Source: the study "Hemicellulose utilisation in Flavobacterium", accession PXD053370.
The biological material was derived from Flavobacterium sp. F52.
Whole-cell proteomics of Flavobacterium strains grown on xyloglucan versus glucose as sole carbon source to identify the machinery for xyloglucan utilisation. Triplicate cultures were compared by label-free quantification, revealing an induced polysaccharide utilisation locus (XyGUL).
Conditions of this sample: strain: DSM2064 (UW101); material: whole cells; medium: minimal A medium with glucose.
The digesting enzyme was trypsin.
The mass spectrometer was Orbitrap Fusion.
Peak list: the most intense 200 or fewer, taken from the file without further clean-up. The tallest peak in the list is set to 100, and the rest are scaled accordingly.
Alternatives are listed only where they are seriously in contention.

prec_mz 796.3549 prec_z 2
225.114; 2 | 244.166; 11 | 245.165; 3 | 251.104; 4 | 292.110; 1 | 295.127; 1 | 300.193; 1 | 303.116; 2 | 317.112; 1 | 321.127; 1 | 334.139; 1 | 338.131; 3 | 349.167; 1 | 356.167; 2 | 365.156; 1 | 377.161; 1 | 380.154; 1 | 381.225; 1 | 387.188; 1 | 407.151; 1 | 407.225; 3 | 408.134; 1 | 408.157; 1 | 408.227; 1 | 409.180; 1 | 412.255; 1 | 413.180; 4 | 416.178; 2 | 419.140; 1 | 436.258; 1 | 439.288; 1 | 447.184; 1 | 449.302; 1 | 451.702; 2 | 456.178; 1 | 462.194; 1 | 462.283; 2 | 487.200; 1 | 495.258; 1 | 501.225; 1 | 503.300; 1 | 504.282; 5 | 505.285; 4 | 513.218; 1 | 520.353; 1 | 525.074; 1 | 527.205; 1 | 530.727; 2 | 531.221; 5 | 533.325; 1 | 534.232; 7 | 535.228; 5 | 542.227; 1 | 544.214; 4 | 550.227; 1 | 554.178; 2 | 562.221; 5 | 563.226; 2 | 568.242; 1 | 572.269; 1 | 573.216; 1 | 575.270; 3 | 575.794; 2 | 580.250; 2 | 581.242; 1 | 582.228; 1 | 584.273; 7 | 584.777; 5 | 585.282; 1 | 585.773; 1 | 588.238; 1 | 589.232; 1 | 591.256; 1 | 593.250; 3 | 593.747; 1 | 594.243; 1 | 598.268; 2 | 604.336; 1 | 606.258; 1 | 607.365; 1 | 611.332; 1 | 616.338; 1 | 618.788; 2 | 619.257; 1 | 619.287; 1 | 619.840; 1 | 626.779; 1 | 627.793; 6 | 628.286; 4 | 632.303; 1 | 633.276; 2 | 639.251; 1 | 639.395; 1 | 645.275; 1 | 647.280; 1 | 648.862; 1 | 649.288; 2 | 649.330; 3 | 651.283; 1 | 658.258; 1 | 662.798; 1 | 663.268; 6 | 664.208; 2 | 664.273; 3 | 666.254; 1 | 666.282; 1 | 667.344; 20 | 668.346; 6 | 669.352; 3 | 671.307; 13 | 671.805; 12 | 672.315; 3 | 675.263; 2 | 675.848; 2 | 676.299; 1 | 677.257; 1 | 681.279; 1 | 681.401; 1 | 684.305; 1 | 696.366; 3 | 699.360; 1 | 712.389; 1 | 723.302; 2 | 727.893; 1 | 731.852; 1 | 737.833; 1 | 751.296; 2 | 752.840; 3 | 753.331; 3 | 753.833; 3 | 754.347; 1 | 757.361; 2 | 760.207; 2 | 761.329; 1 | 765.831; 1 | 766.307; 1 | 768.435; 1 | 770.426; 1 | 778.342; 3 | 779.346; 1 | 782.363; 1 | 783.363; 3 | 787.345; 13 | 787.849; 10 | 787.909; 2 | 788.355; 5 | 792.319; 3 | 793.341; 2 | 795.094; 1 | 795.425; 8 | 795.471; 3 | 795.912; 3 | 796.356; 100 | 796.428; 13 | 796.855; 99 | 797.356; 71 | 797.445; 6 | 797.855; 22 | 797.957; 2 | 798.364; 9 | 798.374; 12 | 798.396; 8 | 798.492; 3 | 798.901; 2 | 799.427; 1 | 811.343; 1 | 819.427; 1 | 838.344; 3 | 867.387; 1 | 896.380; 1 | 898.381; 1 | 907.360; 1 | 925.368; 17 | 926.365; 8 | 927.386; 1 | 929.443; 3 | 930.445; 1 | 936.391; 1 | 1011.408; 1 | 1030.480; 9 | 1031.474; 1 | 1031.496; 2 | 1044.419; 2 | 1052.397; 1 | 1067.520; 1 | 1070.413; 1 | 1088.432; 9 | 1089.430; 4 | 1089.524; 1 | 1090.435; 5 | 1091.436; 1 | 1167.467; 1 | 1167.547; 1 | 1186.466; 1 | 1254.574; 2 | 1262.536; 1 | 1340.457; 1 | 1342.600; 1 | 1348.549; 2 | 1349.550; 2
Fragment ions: 796.356 -> precursor^2; 796.855 -> precursor^2 isotope; 797.356 -> precursor^2 2nd isotope; 797.855 -> precursor^2 3rd isotope; 667.344 -> y5; 925.368 -> b8; 787.345 -> precursor-18^2; 671.307 -> y11^2; 671.805 -> y11^2 isotope; 244.166 -> y2; 787.849 -> precursor-18^2 isotope; 1088.432 -> b9; 1030.480 -> y8; 926.365 -> b8 isotope; 534.232 -> a5; 584.273 -> y9^2; 668.346 -> y5 isotope; 627.793 -> y10^2; 663.268 -> b6; 562.221 -> b5; 1090.435 -> b9 2nd isotope; 584.777 -> y9^2 isotope; 788.355 -> precursor-18^2 2nd isotope; 504.282 -> y4; 413.180 -> internal-SSHT; 1089.430 -> b9 isotope; 544.214 -> b5-18; 251.104 -> b2; 664.273 -> b6 isotope; 792.319 -> b7-18; 575.270 -> y9-18^2; 929.443 -> y7; 338.131 -> b3; 407.225 -> y3; 752.840 -> y12^2; 669.352 -> y5 2nd isotope; 593.250 -> b10^2; 618.788 -> y10-18^2; 1254.574 -> y10; 1348.549 -> b11; 1349.550 -> b11 isotope; 723.302 -> b12^2; 563.226 -> b5 isotope; 585.282 -> y9^2 2nd isotope; 782.363 -> y6; 1070.413 -> b9-18; 593.747 -> b10^2 isotope; 662.798 -> y11-17^2; 619.287 -> y10-18^2 isotope; 1167.467 -> b10-18; 407.151 -> b4-18; 408.227 -> y3 isotope; 907.360 -> b8-18; 930.445 -> y7 isotope; 1167.547 -> y9; 1091.436 -> b9 3rd isotope
Ranked matches:
1. SYSSHTFDYPYPK (very high, 99%)
Modified residues: none; Molecular formula: C75H98N16O23; Error: -2.4 ppm; Share of listed intensity explained: 68%; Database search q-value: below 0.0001